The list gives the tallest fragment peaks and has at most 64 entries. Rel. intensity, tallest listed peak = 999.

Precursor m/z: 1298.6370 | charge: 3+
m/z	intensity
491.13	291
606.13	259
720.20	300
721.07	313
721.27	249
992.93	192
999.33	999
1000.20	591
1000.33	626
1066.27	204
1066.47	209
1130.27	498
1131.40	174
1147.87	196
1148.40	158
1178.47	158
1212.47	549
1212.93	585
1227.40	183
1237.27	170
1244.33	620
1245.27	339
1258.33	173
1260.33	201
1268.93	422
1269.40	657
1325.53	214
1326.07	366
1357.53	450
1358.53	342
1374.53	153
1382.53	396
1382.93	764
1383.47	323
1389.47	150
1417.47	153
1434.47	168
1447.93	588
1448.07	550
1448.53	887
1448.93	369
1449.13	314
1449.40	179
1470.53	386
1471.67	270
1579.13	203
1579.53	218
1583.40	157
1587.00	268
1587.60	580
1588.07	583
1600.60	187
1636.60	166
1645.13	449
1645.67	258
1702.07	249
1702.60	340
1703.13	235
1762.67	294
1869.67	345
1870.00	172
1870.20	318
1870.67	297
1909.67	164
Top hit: (+304.21)-ADN(+0.98)N(+0.98)FNK(+304.21)EQQNAFYEILNMPNLNEEQR - 0.20; (+304.21)-ADN(+0.98)NFNK(+304.21)EQQN(+0.98)AFYEILNMPNLNEEQR - 0.15; (+304.21)-ADN(+0.98)NFN(+0.98)K(+304.21)EQQNAFYEILNMPNLNEEQR - 0.10; (+304.21)-ADN(+0.98)NFNK(+304.21)EQ(+0.98)QNAFYEILNMPNLNEEQR - 0.10
Same sequence; the site is what is uncertain.
Precursor neutral mass: 3892.889 Da
Annotation under the best match:
491.13	291	b2
606.13	259	b3
720.20	300	?
721.07	313	b4
721.27	249	?
992.93	192	b12²⁺
999.33	999	y8
1000.20	591	y8 M+1
1000.33	626	?
1066.27	204	?
1066.47	209	b13²⁺
1130.27	498	y9
1131.40	174	y9 M+1
1147.87	196	b14²⁺
1148.40	158	?
1178.47	158	?
1212.47	549	?
1212.93	585	b15²⁺
1227.40	183	y10-NH3
1237.27	170	?
1244.33	620	y10
1245.27	339	y10 M+1
1258.33	173	?
1260.33	201	b16-H2O²⁺ or b16-NH3²⁺
1268.93	422	?
1269.40	657	b16²⁺
1325.53	214	?
1326.07	366	b17²⁺
1357.53	450	y11
1358.53	342	y11 M+1
1374.53	153	?
1382.53	396	?
1382.93	764	b18²⁺
1383.47	323	?
1389.47	150	?
1417.47	153	?
1434.47	168	?
1447.93	588	?
1448.07	550	?
1448.53	887	b19²⁺
1448.93	369	?
1449.13	314	?
1449.40	179	?
1470.53	386	y12
1471.67	270	y12 M+1
1579.13	203	?
1579.53	218	?
1583.40	157	?
1587.00	268	?
1587.60	580	y23²⁺
1588.07	583	?
1600.60	187	?
1636.60	166	?
1645.13	449	y24²⁺
1645.67	258	?
1702.07	249	?
1702.60	340	y25²⁺
1703.13	235	?
1762.67	294	y14
1869.67	345	?
1870.00	172	?
1870.20	318	?
1870.67	297	?
1909.67	164	y15

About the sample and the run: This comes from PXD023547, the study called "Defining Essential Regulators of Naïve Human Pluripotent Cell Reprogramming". The sample is from Homo sapiens. The sample: material: pluripotent stem cell chromatin; extract: anti-PCGF3+5 chromatin immunoprecipitation (RIME). Digestion: trypsin. The spectra come from Orbitrap Fusion Lumos, and fragmentation was by CID. MS2 resolution: low (0.5 m/z tolerance).